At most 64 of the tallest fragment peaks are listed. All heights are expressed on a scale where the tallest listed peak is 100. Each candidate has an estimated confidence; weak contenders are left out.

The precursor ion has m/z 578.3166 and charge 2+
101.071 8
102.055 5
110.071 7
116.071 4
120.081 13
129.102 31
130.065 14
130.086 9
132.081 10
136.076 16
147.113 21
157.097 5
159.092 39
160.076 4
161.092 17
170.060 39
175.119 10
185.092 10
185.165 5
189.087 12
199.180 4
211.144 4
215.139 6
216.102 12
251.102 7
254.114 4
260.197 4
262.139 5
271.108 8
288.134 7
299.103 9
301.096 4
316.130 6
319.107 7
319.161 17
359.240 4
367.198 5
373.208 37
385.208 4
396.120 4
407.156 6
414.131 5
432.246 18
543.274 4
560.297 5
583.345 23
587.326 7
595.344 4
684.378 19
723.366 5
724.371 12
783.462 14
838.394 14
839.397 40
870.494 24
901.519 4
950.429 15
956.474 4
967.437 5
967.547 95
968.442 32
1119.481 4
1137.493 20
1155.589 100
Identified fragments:
* 147.11 = y1
* 373.21 = y3
* 583.35 = y5
* 783.46 = y7
* 870.49 = y8
* 967.55 = y9
* 189.09 = b2
* 129.10 = y1-H2O
* 130.09 = y1-NH3
* 161.09 = a2
* 385.21 = int(PSSL)
* 595.34 = int(PSSLPI)
* 102.06 = imm E
Candidate: TSPSSLPIPEK (99%)
Formula: C51H86N12O18
Monoisotopic mass: 1154.6183 Da
Precursor error: +0.3 ppm
Matched intensity: 32%
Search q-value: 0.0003
Protein match: NHL repeat-containing protein 2 (LOC104238318, A0A1U7XMV4)

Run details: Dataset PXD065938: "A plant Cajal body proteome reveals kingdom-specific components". Origin (species): Nicotiana benthamiana. Sample details: material: leaf nuclear fractions and isolated Cajal bodies; extract: fluorescence-activated sorted nuclei and particles, crosslink reversed; method: label-free, Orbitrap Exploris 480, top20 HCD; pooled peak list. Enzyme used for proteolysis: trypsin. Fragment m/z values are singly charged equivalents where a charge could be assigned, and as recorded otherwise.